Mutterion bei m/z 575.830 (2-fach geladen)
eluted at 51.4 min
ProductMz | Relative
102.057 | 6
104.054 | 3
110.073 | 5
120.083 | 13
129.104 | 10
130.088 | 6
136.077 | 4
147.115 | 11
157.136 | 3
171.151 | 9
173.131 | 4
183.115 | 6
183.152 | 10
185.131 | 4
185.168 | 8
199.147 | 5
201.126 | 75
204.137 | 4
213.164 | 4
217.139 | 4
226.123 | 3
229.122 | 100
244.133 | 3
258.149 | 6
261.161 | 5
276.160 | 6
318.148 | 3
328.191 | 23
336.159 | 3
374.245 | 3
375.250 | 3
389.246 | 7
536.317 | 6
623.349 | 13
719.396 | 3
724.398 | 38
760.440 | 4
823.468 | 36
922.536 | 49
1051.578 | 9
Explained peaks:
* 147.12 = y1
* 276.16 = y2
* 389.25 = y3
* 536.32 = y4
* 623.35 = y5
* 724.40 = y6
* 823.47 = y7
* 922.54 = y8
* 1051.58 = y9
* 229.12 = b2
* 328.19 = b3
* 129.10 = y1-H2O
* 130.09 = y1-NH3
* 258.15 = y2-H2O
* 201.13 = a2
* 171.15 = int VV-CO
* 199.15 = int VV
* 318.15 = int TSF-H2O
* 336.16 = int TSF
* 102.06 = Imm-E
* 120.08 = Imm-F
First choice: VEVVTSFLEK (99%)
PTMs: none | Calculated mass: 1149.6281 Da | Share of listed intensity explained: 84% | Cleavages seen: 9 of 9 | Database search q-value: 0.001 | From protein: Glutaminase (glsA, A0A1D2KID4) | Location: 130-139 | Residues whose order the peaks leave open: none

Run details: Sample conditions: material: bacterial cells; medium: meat simulation medium; time: exponential growth phase. Digestion of the proteins employed trypsin. Mass spectrometer Q Exactive HF-X, fragmentation HCD.